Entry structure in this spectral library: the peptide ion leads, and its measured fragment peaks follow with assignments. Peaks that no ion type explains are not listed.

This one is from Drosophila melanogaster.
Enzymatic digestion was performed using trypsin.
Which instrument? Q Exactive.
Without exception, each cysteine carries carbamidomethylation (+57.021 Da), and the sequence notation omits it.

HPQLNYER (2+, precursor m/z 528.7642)
110.072 999 imm. H
136.076 60 imm. Y
158.093 70 y1-17
175.119 397 y1
226.119 138 internal PQ
235.119 389 b2
345.167 209 b3-18
460.234 208 y7^2
519.760 313 parent-18^2
581.266 167 y4
694.351 498 y5
805.388 132 y6-17
822.408 357 y6
919.463 590 y7
Conf.: 0.99

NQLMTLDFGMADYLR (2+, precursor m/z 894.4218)
120.081 97 imm. F
136.076 85 imm. Y
175.119 78 y1
226.082 387 b2-17
243.109 999 b2
339.164 100 b3-17
356.194 787 b3
451.264 176 y3
570.273 50 b5-18
768.362 79 y6
825.387 223 y7
972.451 254 y8
1087.489 572 y9
1200.577 222 y10
1301.617 649 y11
1432.644 225 y12
1433.637 271 y12 isotope
1545.733 103 y13
1546.724 180 y13 isotope
Conf.: 0.90

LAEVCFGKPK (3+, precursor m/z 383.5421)
102.055 105 imm. E
120.081 999 imm. F
129.102 287 y1-18
130.087 97 y1-17
133.043 135 imm. C(cam)
147.113 89 y1
157.134 208 a2
226.155 72 y2-18
244.165 232 y2
333.190 75 internal FGK
429.280 141 y4
576.350 182 y5
736.381 164 y6
835.456 70 y7
Conf.: 0.99

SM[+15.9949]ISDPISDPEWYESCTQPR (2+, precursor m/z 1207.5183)
183.149 53 internal PI-28
211.143 58 internal PI
235.074 999 b2
272.172 357 y2
298.176 51 internal PIS
348.158 341 b3
413.202 293 internal ISDP
417.179 46 b4-18
435.190 51 b4
486.215 48 b5-64
532.205 125 b5-18
550.219 307 b5
661.305 68 y5
742.338 56 b7-18
748.335 309 y6
760.355 189 b7
877.378 156 y7
932.906 244 y15^2
962.399 82 b9
1040.432 263 y8
1226.515 174 y9
1452.628 705 y11
1567.665 140 y12
1654.653 276 y13
Conf.: 0.99

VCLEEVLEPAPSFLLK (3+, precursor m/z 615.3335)
102.055 227 imm. E
120.081 35 imm. F
141.102 146 internal PA-28
147.113 48 y1
169.097 145 internal PA
185.164 111 internal VL-28
213.160 58 internal VL
215.139 45 internal LE-28
243.133 145 internal LE
259.094 36 internal EE
260.197 39 y2
274.122 68 internal CL
314.150 43 internal PSF-18
332.160 43 internal PSF
358.161 88 internal EEV
372.175 80 internal LEE
373.190 91 b3
403.163 94 internal CLE
445.245 112 internal PSFL
471.246 77 internal LEEV
502.233 44 b4
532.204 97 internal CLEE
558.327 45 internal PSFLL
613.339 107 internal PAPSFL
631.277 316 b5
704.433 932 y6
730.341 257 b6
775.469 129 y7
872.524 999 y8
Conf.: 0.98

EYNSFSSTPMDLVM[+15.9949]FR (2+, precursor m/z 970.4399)
120.081 66 imm. F
136.076 38 imm. Y
175.119 32 y1
184.070 33 internal NS-18
202.082 103 internal NS
265.118 63 a2
278.115 48 internal YN
293.113 75 b2
304.129 35 internal SFS-18
322.140 36 internal SFS
322.187 64 y2
344.126 36 internal PMD
349.148 47 internal NSF
389.144 125 b3-18
407.154 46 b3
469.219 65 y3
476.176 132 b4-18
504.292 51 y4-64
617.372 79 y5-64
960.492 481 y8-64
1024.493 999 y8
1125.528 173 y9
1212.564 212 y10
1299.592 242 y11
Conf.: 0.90